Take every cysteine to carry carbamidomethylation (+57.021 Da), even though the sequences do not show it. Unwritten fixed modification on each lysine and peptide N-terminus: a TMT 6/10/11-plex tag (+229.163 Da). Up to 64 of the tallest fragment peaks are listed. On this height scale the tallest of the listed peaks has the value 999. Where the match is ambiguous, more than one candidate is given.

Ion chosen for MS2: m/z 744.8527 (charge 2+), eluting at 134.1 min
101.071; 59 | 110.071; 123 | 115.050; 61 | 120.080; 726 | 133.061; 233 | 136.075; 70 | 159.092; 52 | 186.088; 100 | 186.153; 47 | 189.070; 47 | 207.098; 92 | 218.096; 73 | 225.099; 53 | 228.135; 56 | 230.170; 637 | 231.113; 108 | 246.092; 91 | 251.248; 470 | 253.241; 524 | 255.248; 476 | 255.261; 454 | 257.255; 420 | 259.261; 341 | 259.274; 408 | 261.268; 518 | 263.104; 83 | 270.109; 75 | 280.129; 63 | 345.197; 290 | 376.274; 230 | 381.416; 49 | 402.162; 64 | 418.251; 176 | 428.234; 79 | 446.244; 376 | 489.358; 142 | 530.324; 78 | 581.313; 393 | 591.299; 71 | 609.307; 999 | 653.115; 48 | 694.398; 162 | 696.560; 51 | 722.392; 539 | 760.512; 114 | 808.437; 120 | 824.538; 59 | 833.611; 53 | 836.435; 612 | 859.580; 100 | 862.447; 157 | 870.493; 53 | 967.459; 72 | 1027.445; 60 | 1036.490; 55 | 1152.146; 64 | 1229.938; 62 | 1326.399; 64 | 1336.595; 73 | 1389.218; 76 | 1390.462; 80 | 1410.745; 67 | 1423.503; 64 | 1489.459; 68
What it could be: {"DTYINMGGQFN": "confident"}
Mods: only the fixed ones | Formula: C62[13C]4H98N15[15N]O21S | Calculated monoisotopic mass: 1487.6918 Da | Precursor mass error: -0.6 ppm | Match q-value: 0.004 | Protein: VWFD domain-containing protein (MGAL_10B092382A, A0A8B6HNF8) | Peptide ends: one end was not made by the enzyme | Residues whose order the peaks leave open: M6-Q9
Annotation:
y1	133.06
y2	280.13
b1	345.20
b2	446.24
b3	609.31
b4	722.39
b5	836.44
y1-H2O	115.05
y2-NH3	263.10
b2-H2O	428.23
b3-H2O	591.30
a2	418.25
a3	581.31
a4	694.40
a5	808.44
internal MGG	246.09
immonium Q	101.07
immonium F	120.08
immonium Y	136.08
whole tag	230.17

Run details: Sampled organism(s): Mytilus galloprovincialis. Protein extraction, acetone precipitation, TCEP reduction, iodoacetamide alkylation, trypsin digestion, TMT10plex labelling, multiplexing and pre-fractionation into 8 fractions; LC-ESI-MS/MS on an LTQ Orbitrap Elite. The protein sample was treated with trypsin for digestion. Recorded on LTQ Orbitrap Elite.